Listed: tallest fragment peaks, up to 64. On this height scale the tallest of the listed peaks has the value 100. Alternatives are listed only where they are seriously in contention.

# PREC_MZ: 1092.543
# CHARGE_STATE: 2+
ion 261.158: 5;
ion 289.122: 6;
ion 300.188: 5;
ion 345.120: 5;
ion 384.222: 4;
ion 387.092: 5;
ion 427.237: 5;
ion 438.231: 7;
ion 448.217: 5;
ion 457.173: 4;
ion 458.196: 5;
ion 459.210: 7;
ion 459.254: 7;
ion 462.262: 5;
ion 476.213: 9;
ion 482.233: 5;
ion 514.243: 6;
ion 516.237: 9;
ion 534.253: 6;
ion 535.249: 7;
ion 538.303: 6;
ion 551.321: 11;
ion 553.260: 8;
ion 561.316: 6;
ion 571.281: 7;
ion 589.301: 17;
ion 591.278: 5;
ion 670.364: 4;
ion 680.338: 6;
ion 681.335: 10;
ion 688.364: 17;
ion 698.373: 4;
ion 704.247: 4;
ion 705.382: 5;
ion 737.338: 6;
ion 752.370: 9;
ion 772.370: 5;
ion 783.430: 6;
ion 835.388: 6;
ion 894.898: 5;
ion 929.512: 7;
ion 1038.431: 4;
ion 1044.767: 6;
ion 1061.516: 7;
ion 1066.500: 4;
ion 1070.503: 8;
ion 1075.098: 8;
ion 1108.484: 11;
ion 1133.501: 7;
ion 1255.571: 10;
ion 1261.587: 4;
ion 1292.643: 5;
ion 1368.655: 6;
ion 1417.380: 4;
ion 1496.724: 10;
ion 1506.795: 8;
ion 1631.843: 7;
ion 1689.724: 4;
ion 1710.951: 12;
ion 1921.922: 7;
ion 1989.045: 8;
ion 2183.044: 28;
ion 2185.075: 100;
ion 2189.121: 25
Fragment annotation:
- 438.231: y3 +YQK
- 680.338: y5 +QN
- 1108.484: y9
- 1255.571: y10 +F
- 1368.655: y11 +L
- 1496.724: y12 +Q
- 476.213: b4
- 589.301: b5 +L
- 688.364: b6 +V
- 929.512: b8 +QL
- 535.249: y4-NH3
- 345.120: b3-H2O
- 571.281: b5-H2O
- 670.364: b6-H2O
Best candidate: TC(+57.02)TLLVQLFDQNAQNYQK - 90%
Modifications: carbamidomethylation on C2; Formula: C95H150N26O31S; Cleavages seen: 8 of 17; Protein: Ran-binding protein 17 (Ranbp17, Q99NF8); Location: 456-473; Species: Mus musculus

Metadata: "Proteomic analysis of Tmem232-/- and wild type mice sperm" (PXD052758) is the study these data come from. The origin of the sample is Mus musculus. Recorded for this sample: material: sperm from caudal epididymis; time: 8 weeks old; multiplexed genotypes: Tmem232 knockout and wild type. The sample was digested using trypsin. Instrument used: timsTOF Pro. Fragment peaks have been charge-reduced to 1+ wherever their charge could be determined.